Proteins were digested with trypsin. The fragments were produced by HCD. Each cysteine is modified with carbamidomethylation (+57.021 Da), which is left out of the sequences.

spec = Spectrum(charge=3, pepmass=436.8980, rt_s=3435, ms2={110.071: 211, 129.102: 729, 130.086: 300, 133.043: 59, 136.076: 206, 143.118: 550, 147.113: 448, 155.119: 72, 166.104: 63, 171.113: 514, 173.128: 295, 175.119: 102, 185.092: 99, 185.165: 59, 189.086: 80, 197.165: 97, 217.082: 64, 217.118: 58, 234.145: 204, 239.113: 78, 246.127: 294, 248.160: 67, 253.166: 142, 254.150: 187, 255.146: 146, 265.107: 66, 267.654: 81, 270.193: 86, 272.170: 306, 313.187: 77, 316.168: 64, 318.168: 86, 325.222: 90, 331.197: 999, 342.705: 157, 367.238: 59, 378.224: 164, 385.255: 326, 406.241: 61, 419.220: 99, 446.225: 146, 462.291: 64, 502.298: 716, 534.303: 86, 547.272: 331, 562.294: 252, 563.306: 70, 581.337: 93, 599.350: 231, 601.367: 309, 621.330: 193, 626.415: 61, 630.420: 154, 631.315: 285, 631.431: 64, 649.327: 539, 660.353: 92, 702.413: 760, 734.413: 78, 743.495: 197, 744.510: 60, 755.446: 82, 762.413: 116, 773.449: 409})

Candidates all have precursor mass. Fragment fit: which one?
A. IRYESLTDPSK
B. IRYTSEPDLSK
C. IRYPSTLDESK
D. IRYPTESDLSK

The answer is A, IRYESLTDPSK.

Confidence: firm, 99%
What each peak is: {"331.20": "y(3)", "129.10": "y(1)-H2O", "649.33": "b(5)", "147.11": "y(1)", "547.27": "y(5)", "130.09": "y(1)-NH3", "631.32": "b(5)-H2O", "562.29": "b(4)", "136.08": "imm Y", "234.15": "y(2)", "446.23": "y(4)", "253.17": "b(2)-NH3", "762.41": "b(6)", "660.35": "y(6)", "270.19": "b(2)", "534.30": "a(4)", "734.41": "a(6)", "313.19": "y(3)-H2O", "316.17": "b(5)-H2O^2", "166.10": "y(3)^2", "217.12": "y(2)-NH3"}